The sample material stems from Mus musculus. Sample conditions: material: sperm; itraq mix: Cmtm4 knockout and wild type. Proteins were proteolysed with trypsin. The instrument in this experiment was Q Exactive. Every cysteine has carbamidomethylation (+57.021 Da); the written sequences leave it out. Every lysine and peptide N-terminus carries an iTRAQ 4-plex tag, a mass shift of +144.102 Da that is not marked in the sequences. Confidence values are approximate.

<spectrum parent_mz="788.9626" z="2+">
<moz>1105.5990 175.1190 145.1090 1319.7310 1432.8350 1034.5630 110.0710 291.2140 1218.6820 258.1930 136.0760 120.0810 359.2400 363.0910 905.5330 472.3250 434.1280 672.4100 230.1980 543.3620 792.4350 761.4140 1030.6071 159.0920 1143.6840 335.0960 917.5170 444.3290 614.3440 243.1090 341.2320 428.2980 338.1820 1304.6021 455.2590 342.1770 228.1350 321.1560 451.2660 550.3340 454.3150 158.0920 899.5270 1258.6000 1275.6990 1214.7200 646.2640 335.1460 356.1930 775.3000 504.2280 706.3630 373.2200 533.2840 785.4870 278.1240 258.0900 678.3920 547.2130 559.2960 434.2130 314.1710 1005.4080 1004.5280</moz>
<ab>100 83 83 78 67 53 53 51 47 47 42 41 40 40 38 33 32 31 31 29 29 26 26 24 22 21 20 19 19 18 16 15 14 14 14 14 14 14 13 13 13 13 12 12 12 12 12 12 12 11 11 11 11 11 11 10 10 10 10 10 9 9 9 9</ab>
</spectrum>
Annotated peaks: y1 +R (175.1190), y2 +Y (338.1820), y3 +L (451.2660), y4 +V (550.3340), y5 +Q (678.3920), y6 +N (792.4350), y8 +EL (1034.5630), y9 +A (1105.5990), y10 +L (1218.6820), y11 +T (1319.7310), b1 +L (258.1930), b2 +T (359.2400), b3 +L (472.3250), b4 +A (543.3620), b5 +E (672.4100), b6 +L (785.4870), b7 +N (899.5270), y1-NH3 (158.0920), y2-NH3 (321.1560), b2-H2O (341.2320), b3-H2O (454.3150), a1 (230.1980), a3 (444.3290), internal-LN (228.1350), internal-NQ (243.1090), internal-LAE (314.1710), internal-NQV (342.1770), internal-LNQ (356.1930), internal-LNQV (455.2590), Imm-Y (136.0760), whole tag (145.1090)
Best match: LTLAELNQVLYR, 99%
Chemical formula: C69[13C]3H121N18[15N]O20
Calculated monoisotopic mass: 1575.9106 Da
Mass error: +0.0 ppm
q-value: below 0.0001
From protein: Glycogen debranching enzyme (Agl, F8VPN4)
Species: Mus musculus
Measured neutral mass: 1575.911 Da
Order taken from the database: none